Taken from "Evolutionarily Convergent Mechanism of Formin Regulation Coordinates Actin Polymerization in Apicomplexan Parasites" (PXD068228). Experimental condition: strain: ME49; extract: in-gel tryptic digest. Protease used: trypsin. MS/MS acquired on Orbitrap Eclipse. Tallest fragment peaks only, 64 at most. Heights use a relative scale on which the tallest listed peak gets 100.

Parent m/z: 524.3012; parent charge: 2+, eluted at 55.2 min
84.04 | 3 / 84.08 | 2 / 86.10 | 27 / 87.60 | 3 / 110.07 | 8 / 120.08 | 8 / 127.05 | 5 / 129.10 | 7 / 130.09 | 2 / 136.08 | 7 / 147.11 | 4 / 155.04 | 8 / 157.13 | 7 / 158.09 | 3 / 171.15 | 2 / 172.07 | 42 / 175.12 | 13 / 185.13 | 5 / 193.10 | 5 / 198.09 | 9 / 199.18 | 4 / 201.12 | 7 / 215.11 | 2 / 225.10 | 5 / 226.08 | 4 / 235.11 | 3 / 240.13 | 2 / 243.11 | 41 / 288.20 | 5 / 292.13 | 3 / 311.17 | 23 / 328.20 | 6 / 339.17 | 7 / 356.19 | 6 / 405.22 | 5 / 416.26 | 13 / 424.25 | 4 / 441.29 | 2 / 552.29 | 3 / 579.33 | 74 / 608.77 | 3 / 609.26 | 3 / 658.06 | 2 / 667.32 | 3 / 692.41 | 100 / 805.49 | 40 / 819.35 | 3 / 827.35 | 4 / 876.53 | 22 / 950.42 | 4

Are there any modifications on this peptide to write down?
No modification to report.

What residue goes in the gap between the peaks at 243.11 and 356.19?
The two peaks differ by 113.08; this matches leucine or isoleucine (L/I), residue mass 113.08.

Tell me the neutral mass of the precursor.
With 1.00728 as the proton mass, (m/z − 1.00728) × 2 = 1046.588 Da.

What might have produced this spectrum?
  GNALLYQIR	very high

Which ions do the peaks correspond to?
84.04	Imm-Q-NH3
86.10	Imm-L/I
136.08	Imm-Y
155.04	b2-NH3
157.13	AL-CO internal
158.09	y1-NH3
172.07	b2
175.12	y1
185.13	AL internal
215.11	a3
225.10	b3-H2O
226.08	b3-NH3
243.11	b3
288.20	y2
292.13	YQ internal
328.20	a4
339.17	b4-NH3
356.19	b4
405.22	LYQ internal
416.26	y3
579.33	y4
692.41	y5
805.49	y6
876.53	y7

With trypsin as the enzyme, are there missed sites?
No.